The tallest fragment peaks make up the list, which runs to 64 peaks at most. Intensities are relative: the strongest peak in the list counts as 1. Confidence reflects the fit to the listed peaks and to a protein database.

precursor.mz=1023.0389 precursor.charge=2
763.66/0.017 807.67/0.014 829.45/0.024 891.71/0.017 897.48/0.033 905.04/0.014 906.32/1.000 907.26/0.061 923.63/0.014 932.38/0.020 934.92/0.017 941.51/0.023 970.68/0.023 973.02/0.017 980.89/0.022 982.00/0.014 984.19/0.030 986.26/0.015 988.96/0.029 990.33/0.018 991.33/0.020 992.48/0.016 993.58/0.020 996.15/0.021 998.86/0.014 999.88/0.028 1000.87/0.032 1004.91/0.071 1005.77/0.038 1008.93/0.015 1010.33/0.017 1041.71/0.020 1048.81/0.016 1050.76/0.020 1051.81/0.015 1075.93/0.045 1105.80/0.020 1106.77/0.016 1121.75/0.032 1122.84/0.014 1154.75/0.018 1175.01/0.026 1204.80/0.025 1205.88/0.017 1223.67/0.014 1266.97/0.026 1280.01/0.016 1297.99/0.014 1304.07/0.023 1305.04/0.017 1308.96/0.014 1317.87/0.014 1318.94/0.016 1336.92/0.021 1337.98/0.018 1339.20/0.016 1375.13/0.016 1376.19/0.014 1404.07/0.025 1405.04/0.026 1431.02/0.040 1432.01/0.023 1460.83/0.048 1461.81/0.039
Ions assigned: 1004.91 y8, 1075.93 y9, 1175.01 y10, 1304.07 y11, 829.45 y15(2+), 906.32 y17(2+), 970.68 b10, 1005.77 y8 isotope, 1305.04 y11 isotope
Candidate: YAPGPNAAEVALQFLQDLK
Chance of being right: 0.99
Alternatives: none in contention
Calculated mass: 2044.0629 Da
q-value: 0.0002
Protein's organism: Selaginella moellendorffii
Neutral mass: 2044.063 Da
Residues the ladder does not order: Y1-A2, P3-G4, P5-A8, L12-K19

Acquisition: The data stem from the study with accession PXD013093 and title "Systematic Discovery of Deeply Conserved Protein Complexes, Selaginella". Sample source (organism): Selaginella moellendorffii. Sample details: run type: fraction series; material: green tissue; extract: native protein extract, size exclusion chromatography; fraction: SEC fraction 23. Protease for the digest: trypsin. Measured on Orbitrap Fusion Lumos. Low-resolution MS/MS; allow 0.5 m/z on fragment masses.